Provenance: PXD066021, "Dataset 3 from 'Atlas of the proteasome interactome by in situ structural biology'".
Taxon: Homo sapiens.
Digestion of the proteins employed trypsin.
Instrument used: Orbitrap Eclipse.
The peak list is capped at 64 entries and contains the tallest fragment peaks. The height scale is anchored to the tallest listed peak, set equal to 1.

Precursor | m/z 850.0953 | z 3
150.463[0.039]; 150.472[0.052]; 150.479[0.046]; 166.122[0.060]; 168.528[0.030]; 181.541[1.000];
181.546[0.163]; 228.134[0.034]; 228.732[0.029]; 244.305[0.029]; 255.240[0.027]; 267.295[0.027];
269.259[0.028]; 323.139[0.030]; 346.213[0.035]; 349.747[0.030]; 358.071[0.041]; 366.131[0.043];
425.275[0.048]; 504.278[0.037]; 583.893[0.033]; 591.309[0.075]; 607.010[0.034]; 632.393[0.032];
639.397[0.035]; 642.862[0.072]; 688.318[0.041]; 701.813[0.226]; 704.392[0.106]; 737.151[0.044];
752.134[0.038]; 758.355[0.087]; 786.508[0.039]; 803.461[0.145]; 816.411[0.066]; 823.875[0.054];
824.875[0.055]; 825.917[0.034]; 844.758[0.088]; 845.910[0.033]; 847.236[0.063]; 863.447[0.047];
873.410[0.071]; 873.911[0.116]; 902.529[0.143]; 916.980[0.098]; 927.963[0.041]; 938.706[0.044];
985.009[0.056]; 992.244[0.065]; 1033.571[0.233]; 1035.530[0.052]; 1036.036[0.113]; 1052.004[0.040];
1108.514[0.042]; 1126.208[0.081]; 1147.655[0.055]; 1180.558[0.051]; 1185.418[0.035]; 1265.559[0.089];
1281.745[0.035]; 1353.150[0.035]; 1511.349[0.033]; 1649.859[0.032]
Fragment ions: 366.131 is b3 | 504.278 is y4 | 591.309 is y5 | 701.813 is b11++ | 704.392 is y6 | 758.355 is b12++ | 803.461 is y7 | 823.875 is b13++ | 873.410 is b14++ | 873.911 is b14++ isotope | 902.529 is y8 | 985.009 is y16++ | 1033.571 is y9 | 1035.530 is y17++ | 1036.036 is y17++ isotope | 1265.559 is b10
Assignment: DSYLTHC(+57.02)FLQHLMVVLSSLER
Probability: 99%
PTMs: carbamidomethylation on C7
Calculated mass: 2547.2614 Da
Precursor mass error: +1.0 ppm
Share of listed intensity explained: 34%
Source protein: Nischarin (NISCH, Q9Y2I1)